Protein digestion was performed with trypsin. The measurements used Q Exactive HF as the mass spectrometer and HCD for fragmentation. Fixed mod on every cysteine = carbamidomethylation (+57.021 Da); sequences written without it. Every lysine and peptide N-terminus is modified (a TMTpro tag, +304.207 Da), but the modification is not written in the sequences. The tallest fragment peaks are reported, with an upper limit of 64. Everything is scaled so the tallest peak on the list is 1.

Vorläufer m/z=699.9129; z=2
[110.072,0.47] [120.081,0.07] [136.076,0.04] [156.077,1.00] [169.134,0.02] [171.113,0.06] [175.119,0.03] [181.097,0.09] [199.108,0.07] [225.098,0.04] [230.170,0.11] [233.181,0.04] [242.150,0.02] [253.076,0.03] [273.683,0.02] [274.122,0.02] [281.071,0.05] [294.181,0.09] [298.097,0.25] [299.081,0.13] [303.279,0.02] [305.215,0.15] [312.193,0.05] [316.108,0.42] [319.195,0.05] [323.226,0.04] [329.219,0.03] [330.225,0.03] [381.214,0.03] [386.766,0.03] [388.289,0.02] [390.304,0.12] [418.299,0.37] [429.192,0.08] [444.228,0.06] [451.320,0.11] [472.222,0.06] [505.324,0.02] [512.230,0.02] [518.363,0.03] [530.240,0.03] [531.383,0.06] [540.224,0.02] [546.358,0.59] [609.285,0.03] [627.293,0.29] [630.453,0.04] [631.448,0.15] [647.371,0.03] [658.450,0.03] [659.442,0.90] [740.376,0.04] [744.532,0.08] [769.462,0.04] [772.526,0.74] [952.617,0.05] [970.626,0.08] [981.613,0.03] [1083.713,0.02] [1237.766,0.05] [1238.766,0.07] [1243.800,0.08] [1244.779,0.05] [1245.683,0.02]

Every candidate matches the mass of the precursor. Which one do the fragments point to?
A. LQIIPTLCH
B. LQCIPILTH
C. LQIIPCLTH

Answer: A

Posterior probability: 0.99
Peak identities: Imm-H = 110.072 | y1 = 156.077 | int. PT-28 = 171.113 | int. PT-18 = 181.097 | int. PT = 199.108 | int. QI = 242.150 | int. LC = 274.122 | int. IPT-18 = 294.181 | y2-18 = 298.097 | whole tag = 305.215 | int. IPT = 312.193 | y2 = 316.108 | a1 = 390.304 | b1 = 418.299 | y3 = 429.192 | int. PTLC = 472.222 | y4-18 = 512.230 | a2 = 518.363 | y4 = 530.240 | b2 = 546.358 | y5-18 = 609.285 | y5 = 627.293 | a3 = 631.448 | b3 = 659.442 | y6 = 740.376 | a4 = 744.532 | b4 = 772.526 | b6-18 = 952.617 | b6 = 970.626 | b7 = 1083.713